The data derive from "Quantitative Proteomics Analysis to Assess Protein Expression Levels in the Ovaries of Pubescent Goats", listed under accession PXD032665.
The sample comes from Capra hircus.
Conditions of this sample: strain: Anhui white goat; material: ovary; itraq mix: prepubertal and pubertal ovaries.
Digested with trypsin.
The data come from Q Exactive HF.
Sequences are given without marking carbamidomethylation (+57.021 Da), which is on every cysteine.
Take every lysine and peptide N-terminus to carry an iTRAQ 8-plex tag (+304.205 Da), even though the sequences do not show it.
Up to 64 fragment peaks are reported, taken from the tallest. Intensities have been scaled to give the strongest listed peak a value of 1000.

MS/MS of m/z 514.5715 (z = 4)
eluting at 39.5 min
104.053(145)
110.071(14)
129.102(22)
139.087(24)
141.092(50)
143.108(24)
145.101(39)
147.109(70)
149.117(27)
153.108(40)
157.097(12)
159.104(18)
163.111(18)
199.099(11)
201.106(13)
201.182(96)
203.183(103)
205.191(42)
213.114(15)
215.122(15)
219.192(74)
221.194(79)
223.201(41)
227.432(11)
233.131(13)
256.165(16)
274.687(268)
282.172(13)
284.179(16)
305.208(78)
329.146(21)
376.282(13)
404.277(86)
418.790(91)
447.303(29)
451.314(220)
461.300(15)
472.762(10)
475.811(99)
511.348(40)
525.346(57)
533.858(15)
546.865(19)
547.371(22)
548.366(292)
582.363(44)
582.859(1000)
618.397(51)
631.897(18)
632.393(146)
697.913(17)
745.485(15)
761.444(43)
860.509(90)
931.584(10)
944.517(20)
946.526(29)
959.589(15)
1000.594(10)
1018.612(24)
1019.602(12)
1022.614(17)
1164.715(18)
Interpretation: VKGGVDVMLPK (0.99)
Modified residues: only the fixed ones
Elemental formula: C72[13C]21H163N22[15N]3O23S
Calculated monoisotopic mass: 2054.2690 Da
Precursor mass error: -5.9 ppm
Bond coverage: 10 of 10
Organism: Capra hircus
Neutral mass: 2054.257 Da
Residues whose order the peaks leave open: none
Fragment matches:
104.053(145) (immonium M)
110.071(14) (unassigned)
129.102(22) (internal GV-CO)
139.087(24) (unassigned)
141.092(50) (unassigned)
143.108(24) (unassigned)
145.101(39) (unassigned)
147.109(70) (unassigned)
149.117(27) (unassigned)
153.108(40) (unassigned)
157.097(12) (internal GV)
159.104(18) (unassigned)
163.111(18) (unassigned)
199.099(11) (unassigned)
201.106(13) (unassigned)
201.182(96) (unassigned)
203.183(103) (unassigned)
205.191(42) (unassigned)
213.114(15) (unassigned)
215.122(15) (unassigned)
219.192(74) (unassigned)
221.194(79) (unassigned)
223.201(41) (unassigned)
227.432(11) (unassigned)
233.131(13) (unassigned)
256.165(16) (unassigned)
274.687(268) (y2(2+))
282.172(13) (unassigned)
284.179(16) (unassigned)
305.208(78) (intact tag)
329.146(21) (internal GGVD)
376.282(13) (a1)
404.277(86) (b1)
418.790(91) (b2(2+))
447.303(29) (b3(2+))
451.314(220) (y1)
461.300(15) (unassigned)
472.762(10) (unassigned)
475.811(99) (b4(2+))
511.348(40) (unassigned)
525.346(57) (b5(2+))
533.858(15) (unassigned)
546.865(19) (unassigned)
547.371(22) (unassigned)
548.366(292) (y2)
582.363(44) (unassigned)
582.859(1000) (b6(2+))
618.397(51) (unassigned)
631.897(18) (unassigned)
632.393(146) (b7(2+))
697.913(17) (b8(2+))
745.485(15) (unassigned)
761.444(43) (unassigned)
860.509(90) (unassigned)
931.584(10) (unassigned)
944.517(20) (unassigned)
946.526(29) (unassigned)
959.589(15) (unassigned)
1000.594(10) (unassigned)
1018.612(24) (unassigned)
1019.602(12) (unassigned)
1022.614(17) (unassigned)
1164.715(18) (b6)